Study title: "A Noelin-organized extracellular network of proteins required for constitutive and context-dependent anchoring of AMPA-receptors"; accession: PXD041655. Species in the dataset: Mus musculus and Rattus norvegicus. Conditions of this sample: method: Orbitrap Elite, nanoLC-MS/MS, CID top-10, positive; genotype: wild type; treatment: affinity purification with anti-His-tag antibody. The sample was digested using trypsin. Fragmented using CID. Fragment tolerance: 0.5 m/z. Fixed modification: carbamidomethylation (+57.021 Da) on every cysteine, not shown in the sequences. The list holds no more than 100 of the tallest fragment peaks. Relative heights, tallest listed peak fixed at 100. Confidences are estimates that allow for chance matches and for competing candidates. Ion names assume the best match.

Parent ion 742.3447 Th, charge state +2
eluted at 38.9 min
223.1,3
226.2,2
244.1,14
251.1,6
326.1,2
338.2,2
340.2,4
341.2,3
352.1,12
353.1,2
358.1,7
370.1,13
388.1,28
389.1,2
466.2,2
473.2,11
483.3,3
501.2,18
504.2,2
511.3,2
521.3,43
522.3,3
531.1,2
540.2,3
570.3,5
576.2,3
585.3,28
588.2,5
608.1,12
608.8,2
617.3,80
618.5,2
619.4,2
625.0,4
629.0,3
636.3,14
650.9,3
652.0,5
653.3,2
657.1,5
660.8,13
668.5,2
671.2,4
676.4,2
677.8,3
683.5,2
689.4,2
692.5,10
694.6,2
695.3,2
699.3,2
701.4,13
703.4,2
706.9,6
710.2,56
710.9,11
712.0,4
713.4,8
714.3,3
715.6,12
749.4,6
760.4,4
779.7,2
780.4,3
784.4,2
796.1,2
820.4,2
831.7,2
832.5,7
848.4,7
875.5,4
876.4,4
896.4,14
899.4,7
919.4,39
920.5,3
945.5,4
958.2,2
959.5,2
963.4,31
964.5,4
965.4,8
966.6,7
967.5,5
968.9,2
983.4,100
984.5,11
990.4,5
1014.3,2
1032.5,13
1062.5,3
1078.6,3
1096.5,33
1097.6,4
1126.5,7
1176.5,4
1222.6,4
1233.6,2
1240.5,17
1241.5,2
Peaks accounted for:
223.1 → a2
226.2 → y2-H2O
244.1 → y2
251.1 → b2
340.2 → y3-H2O
358.1 → y3
370.1 → b3-H2O
388.1 → b3
389.1 → b3 isotope
473.2 → a4
501.2 → b4
521.3 → y4
522.3 → y4 isotope
570.3 → b5-H2O
588.2 → b5
617.3 → y10++
636.3 → y5
749.4 → y6
848.4 → b7
896.4 → y7
945.5 → b8-H2O
963.4 → b8
964.5 → b8 isotope
965.4 → y8-H2O
983.4 → y8
984.5 → y8 isotope
1096.5 → y9
1097.6 → y9 isotope
1126.5 → b9
1222.6 → b10-H2O
1233.6 → y10
1240.5 → b10
1241.5 → b10 isotope
ID: YSHISM(+15.99)LDYNPK (confidence 0.99)
Modified residues: oxidation on M6
Formula: C66H98N16O21S
Theoretical neutral mass: 1482.6813 Da
Precursor error: -4.4 ppm
Explained intensity: 56%
Stretches of unproven order: Y1-S2, P11-K12